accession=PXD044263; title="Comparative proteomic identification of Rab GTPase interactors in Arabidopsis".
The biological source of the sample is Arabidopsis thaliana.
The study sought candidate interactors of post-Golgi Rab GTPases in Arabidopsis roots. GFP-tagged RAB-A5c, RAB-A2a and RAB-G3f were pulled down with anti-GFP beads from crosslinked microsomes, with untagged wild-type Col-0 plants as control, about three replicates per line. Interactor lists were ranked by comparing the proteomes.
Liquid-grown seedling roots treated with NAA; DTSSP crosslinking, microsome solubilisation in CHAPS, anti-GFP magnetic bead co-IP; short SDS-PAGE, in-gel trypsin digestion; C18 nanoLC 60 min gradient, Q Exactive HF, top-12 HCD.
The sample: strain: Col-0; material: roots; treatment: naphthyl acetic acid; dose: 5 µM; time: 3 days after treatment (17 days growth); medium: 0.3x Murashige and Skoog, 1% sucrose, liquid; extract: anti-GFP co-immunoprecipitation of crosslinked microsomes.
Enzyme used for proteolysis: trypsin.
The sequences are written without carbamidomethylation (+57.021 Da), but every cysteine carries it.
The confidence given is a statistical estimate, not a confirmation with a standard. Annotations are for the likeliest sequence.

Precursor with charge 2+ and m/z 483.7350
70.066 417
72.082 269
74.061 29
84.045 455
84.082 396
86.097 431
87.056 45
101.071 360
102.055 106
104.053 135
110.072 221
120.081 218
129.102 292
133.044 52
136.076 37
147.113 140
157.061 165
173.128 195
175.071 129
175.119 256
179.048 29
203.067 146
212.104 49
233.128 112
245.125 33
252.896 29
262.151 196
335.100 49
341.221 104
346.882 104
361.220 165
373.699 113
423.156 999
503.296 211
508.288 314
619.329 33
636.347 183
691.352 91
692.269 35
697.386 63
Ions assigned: 72.082 (immonium V), 84.045 (immonium Q-NH3), 101.071 (immonium Q), 120.081 (immonium F), 175.071 (a2), 175.119 (y1), 203.067 (b2), 245.125 (y2-NH3), 262.151 (y2), 361.220 (y3), 373.699 (y6-H2O²⁺), 508.288 (y4), 636.347 (y5)
Leading candidate: SDQQFVSR
Confidence in the match: very strong
Mods: none
Monoisotopic mass: 965.4567 Da
Explained intensity: 38%
Bond coverage: 6 of 7
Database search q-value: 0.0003
Observed mass: 965.455 Da
Stretches of unproven order: S1-D2